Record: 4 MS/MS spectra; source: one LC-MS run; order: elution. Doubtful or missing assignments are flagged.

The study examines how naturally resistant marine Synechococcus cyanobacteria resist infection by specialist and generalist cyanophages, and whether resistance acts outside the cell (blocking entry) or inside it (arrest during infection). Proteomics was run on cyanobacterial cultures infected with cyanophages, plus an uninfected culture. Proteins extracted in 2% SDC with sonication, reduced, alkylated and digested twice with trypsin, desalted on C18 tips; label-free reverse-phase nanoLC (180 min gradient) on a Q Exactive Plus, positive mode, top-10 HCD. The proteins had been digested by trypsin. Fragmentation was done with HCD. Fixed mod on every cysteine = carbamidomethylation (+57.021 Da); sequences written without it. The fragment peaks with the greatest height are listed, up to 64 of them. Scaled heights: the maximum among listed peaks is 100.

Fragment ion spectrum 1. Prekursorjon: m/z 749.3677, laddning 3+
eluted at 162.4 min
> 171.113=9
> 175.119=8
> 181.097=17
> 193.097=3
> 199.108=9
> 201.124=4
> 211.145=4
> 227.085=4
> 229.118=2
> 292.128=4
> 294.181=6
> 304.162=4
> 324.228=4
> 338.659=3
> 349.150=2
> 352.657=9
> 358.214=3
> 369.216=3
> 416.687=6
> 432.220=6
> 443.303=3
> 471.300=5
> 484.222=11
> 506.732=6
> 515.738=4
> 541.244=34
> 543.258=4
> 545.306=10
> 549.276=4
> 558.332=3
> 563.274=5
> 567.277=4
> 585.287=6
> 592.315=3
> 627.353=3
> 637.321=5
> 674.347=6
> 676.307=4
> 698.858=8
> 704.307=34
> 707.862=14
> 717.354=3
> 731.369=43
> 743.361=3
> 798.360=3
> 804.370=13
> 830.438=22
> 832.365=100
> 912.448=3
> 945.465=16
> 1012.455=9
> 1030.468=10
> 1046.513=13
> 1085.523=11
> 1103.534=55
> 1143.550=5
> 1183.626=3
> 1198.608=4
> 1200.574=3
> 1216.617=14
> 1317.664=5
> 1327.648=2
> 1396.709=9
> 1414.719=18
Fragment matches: 175.119 is y1 +R, 304.162 is y2 +E, 432.220 is y3 +Q, 545.306 is y4 +L, 674.347 is y5 +E, 731.369 is y6 +G, 830.438 is y7 +V, 945.465 is y8 +D, 1046.513 is y9 +T, 1103.534 is y10 +G, 1216.617 is y11 +L, 1317.664 is y12 +T, 1414.719 is y13 +P, 707.862 is y13++, 484.222 is b5, 541.244 is b6 +G, 704.307 is b7 +Y, 832.365 is b8 +Q, 1030.468 is b10 +PT, 1143.550 is b11 +L, 1200.574 is b12 +G, 1085.523 is y10-H2O, 1198.608 is y11-H2O, 1396.709 is y13-H2O, 698.858 is y13-H2O++, 181.097 is b2-CH4SO, 227.085 is b2-H2O, 1012.455 is b10-H2O, 804.370 is a8, 743.361 is precursor-H2O+++, 171.113 is internal-AV, 199.108 is internal-PT, 292.128 is internal-YQ, 349.150 is internal-GYQ, 369.216 is internal-PTLG, 585.287 is internal-PTLGTD
Peptide: M(+15.99)PS(-18.01)AVGYQPTLGTDVGELQER (confidence 70%)
Neutral mass: 2245.081 Da

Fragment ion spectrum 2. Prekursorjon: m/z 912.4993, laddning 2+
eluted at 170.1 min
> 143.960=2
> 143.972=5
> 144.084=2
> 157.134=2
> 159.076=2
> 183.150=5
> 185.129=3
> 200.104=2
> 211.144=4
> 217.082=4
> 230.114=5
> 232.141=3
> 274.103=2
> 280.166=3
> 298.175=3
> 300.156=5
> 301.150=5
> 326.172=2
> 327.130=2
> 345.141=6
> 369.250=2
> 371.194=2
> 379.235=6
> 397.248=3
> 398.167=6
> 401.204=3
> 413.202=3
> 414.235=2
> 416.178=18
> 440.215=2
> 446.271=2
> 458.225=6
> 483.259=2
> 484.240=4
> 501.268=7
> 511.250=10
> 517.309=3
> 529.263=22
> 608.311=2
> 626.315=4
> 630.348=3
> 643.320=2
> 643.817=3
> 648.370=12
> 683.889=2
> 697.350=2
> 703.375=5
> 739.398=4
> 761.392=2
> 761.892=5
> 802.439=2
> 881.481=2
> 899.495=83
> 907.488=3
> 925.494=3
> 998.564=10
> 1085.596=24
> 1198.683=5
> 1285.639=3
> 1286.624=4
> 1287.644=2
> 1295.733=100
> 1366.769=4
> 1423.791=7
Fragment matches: 232.141 is y2 +GR, 446.271 is y4 +TL, 517.309 is y5 +A, 703.375 is y7 +GE, 802.439 is y8 +V, 899.495 is y9 +P, 998.564 is y10 +V, 1085.596 is y11 +S, 1198.683 is y12 +I, 1295.733 is y13 +P, 648.370 is y13++, 1366.769 is y14 +A, 683.889 is y14++, 1423.791 is y15 +G, 185.129 is b2 +IA, 300.156 is b3 +D, 401.204 is b4 +T, 458.225 is b5 +G, 529.263 is b6 +A, 626.315 is b7 +P, 739.398 is b8 +I, 925.494 is b10 +SV, 881.481 is y9-H2O, 440.215 is b5-H2O, 511.250 is b6-H2O, 608.311 is b7-H2O, 907.488 is b10-H2O, 157.134 is a2, 501.268 is a6, 159.076 is internal-TG, 183.150 is internal-PI-CO, 211.144 is internal-PI, 217.082 is internal-DT, 230.114 is internal-TGA, 274.103 is internal-DTG, 280.166 is internal-PIS-H2O, 298.175 is internal-PIS, 345.141 is internal-ADTG
Peptide: IADTGAPISVPVGEATLGR (confidence 99%)
Mods: none; Chemical formula: C79H134N22O27; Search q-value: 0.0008; Neutral mass: 1822.984 Da; Stretches of unproven order: I1-A2, G13-E14, T16-L17, G18-R19

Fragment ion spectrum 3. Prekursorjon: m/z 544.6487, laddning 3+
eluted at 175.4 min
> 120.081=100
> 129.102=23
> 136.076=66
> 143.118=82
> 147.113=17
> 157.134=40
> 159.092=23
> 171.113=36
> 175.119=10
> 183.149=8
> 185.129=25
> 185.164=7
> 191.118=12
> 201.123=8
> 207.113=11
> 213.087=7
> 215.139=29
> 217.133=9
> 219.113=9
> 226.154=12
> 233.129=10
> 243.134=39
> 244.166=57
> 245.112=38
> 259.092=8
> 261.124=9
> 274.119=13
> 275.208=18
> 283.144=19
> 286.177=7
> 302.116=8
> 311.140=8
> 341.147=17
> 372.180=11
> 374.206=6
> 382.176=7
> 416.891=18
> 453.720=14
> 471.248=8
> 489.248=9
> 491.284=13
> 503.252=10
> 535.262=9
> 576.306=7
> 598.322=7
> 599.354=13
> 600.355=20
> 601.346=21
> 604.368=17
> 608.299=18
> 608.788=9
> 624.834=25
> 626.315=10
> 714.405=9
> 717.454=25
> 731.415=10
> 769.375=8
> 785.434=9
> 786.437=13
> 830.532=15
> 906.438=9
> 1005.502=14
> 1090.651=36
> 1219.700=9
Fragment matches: 147.113 is y1 +K, 275.208 is y2 +K, 491.284 is y4 +TD, 604.368 is y5 +L, 717.454 is y6 +L, 830.532 is y7 +I, 1090.651 is y9 +PY, 1219.700 is y10 +E, 731.415 is y12++ +LE, 171.113 is b2 +AV, 129.102 is y1-H2O, 601.346 is y10-H2O++, 143.118 is a2, 372.180 is internal-LEE, 374.206 is internal-PYI, 471.248 is internal-VLEE, 503.252 is internal-EPYI, 136.076 is immonium Y
Peptide: AVLEEPYILLTDKK (confidence 99%)
Mods: none; Chemical formula: C76H126N16O23; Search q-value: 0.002; Neutral mass: 1630.924 Da; Stretches of unproven order: A1-V2, L3-E4, P6-Y7, T11-D12

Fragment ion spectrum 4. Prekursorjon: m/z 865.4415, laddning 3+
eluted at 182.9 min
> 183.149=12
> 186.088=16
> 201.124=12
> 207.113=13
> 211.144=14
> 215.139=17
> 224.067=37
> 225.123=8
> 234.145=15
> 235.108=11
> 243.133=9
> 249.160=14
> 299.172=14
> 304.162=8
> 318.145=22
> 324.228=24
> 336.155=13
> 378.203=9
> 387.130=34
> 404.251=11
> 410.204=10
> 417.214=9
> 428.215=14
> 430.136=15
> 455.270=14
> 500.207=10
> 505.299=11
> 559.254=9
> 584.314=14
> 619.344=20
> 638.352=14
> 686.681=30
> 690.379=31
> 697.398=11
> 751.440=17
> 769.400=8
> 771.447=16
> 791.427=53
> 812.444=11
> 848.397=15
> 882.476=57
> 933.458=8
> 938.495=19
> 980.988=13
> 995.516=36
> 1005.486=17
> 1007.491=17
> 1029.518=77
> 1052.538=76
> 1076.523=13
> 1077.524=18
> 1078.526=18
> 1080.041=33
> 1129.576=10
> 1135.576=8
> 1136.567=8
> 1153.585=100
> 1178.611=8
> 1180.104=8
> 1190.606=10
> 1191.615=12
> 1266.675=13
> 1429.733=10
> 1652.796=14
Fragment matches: nothing assigned
Peptide: unknown
Neutral mass: 2593.303 Da